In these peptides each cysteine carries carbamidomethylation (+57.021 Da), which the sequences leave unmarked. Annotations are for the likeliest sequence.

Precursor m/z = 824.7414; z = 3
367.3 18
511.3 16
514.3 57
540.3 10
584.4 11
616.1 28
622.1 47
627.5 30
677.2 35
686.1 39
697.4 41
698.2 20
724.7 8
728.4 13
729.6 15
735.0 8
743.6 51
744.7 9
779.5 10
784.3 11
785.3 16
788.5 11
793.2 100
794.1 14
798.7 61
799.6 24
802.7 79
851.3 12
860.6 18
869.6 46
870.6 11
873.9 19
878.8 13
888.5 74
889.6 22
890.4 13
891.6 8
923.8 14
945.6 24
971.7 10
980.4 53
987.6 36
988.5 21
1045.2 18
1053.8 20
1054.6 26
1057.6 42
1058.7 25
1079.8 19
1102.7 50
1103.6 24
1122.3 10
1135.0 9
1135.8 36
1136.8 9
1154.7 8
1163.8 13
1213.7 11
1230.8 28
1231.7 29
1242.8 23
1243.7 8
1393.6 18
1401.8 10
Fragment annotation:
- y3, 367.3
- y4, 514.3
- y5, 627.5
- y6, 728.4
- y7, 888.5
- y8, 987.6
- y9, 1102.7
- y10, 1230.8
- y10^2, 616.1
- y11, 1393.6
- y13^2, 802.7
- y19^2, 1057.6
- y20^2, 1122.3
- b6, 584.4
- b9, 869.6
- b11, 1079.8
- b11^2, 540.3
- b12, 1242.8
- b12^2, 622.1
- b13^2, 686.1
- b14^2, 743.6
- b15^2, 793.2
- b17^2, 923.8
- b19^2, 1053.8
- b20^2, 1135.0
- b21^2, 1163.8
- y10-NH3, 1213.7
- b13-H2O^2, 677.2
- b21-H2O^2, 1154.7
- y11^2 or b7, 697.4
- b18^2 or y17^2, 980.4
- b9+i, 870.6
- y7+i, 889.6
- y8+i, 988.5
- y9+i, 1103.6
- b12+i, 1243.7
Best candidate: TKEPGALGDPLYQDVCTIFYGK, 0.99
Elemental formula: C112H170N26O35S | Theoretical neutral mass: 2471.2043 Da | Mass error: -0.8 ppm | Share of listed intensity explained: 70% | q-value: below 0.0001 | Protein: Pyruvate:ferredoxin oxidoreductase (nifJ, A0AAC9W427) | Location: 330-351 | Taxon: Eubacterium limosum | Observed mass: 2471.202 Da | Order not shown by the fragments: T1-K2, P4-A6, L7-D9, P10-L11

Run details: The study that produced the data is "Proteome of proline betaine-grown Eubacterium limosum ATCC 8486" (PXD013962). The sample was sourced from Eubacterium limosum. The sample: strain: ATCC 8486; material: cells; medium: defined medium with 50 mM proline betaine; treatment: growth substrate proline betaine. Proteins were cut into peptides with trypsin. Instrument of acquisition: Orbitrap Fusion. Expect fragment mass errors of up to 0.5 m/z.